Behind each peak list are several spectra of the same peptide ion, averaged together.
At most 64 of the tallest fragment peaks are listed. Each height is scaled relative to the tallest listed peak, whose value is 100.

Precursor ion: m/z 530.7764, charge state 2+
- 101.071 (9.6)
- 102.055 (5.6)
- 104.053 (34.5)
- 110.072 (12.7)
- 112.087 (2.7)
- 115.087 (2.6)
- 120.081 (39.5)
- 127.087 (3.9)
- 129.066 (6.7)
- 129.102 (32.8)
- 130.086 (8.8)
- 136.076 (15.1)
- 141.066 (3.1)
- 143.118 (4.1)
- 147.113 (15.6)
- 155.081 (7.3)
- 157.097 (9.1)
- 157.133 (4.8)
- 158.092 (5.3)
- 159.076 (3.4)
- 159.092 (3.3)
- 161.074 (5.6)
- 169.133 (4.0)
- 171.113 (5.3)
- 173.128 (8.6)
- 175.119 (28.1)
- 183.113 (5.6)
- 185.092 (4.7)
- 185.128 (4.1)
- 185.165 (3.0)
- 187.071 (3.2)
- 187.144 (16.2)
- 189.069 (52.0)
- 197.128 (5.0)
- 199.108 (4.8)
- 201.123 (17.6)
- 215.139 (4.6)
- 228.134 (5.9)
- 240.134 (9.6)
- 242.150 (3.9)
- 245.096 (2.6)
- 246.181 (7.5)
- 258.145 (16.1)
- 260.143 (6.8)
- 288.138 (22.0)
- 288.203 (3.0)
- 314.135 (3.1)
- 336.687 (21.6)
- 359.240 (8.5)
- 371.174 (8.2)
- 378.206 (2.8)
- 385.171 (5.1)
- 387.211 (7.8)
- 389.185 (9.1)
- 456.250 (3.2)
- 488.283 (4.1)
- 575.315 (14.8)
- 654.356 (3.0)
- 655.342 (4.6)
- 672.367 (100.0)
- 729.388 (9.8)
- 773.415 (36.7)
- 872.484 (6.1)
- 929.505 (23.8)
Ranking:
  MGVTPSEALR 99%
Modified residues: none | Chemical formula: C44H77N13O15S | Calculated monoisotopic mass: 1059.5383 Da | Matched intensity: 73% | Residues the ladder does not order: none
Fragment assignments:
175.119	y1 +R
288.203	y2 +L
359.240	y3 +A
488.283	y4 +E
575.315	y5 +S
672.367	y6 +P
336.687	y6^2+
773.415	y7 +T
387.211	y7^2+
872.484	y8 +V
929.505	y9 +G
189.069	b2 +MG
288.138	b3 +V
389.185	b4 +T
158.092	y1-17
654.356	y6-18
655.342	y6-17
378.206	y7-18^2+
456.250	y9-18^2+
371.174	b4-18
161.074	a2
260.143	a3
129.102	internal GV-28
157.097	internal GV
157.133	internal AL-28
171.113	internal TP-28
173.128	internal VT-28
183.113	internal VT-18
185.092	internal PS
185.128	internal AL
199.108	internal TP
201.123	internal VT
240.134	internal GVT-18
258.145	internal GVT
314.135	internal PSE
385.171	internal PSEA
102.055	immonium E
104.053	immonium M
112.087	immonium R-17

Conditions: Source organism: Escherichia coli. Frag. method: HCD.